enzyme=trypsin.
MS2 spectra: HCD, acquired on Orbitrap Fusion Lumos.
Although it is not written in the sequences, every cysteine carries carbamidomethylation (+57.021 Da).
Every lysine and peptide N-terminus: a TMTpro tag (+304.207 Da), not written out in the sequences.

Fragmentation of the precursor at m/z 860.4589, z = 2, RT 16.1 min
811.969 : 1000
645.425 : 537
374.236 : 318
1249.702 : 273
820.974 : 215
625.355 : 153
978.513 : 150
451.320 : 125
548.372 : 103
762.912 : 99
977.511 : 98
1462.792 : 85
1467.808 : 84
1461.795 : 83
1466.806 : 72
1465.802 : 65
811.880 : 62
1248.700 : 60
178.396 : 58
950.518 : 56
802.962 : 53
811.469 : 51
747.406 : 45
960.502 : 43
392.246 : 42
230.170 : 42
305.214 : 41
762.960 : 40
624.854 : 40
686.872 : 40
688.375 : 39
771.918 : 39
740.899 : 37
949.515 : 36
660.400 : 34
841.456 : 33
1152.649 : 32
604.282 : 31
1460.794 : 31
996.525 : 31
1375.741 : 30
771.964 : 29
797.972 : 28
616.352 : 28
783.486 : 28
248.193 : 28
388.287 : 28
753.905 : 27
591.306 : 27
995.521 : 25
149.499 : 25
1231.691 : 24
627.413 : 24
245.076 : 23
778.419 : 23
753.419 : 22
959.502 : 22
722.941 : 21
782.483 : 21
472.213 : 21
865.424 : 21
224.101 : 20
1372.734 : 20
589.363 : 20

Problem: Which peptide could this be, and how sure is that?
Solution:
#1 S[+79.9663]PPNASHPPK, secure, 99%

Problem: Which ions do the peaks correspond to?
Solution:
645.425  y3
451.320  y1
548.372  y2
977.511  b7-98
1248.700  y9
811.469  parent-98(2+)
305.214  tag ion
624.854  y9(2+)
604.282  int PPNASH
627.413  y3-18
753.419  b5-98
782.483  y4
472.213  b1

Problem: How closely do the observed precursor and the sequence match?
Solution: By calculation the m/z is 860.4574, which means an error of +1.8 ppm.

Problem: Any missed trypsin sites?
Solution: There are none.

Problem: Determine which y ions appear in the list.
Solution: y1, y2, y3, y4 and y9.

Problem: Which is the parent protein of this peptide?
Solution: CapZ-interacting protein (RCSD1, Q6JBY9), residues 68 to 77.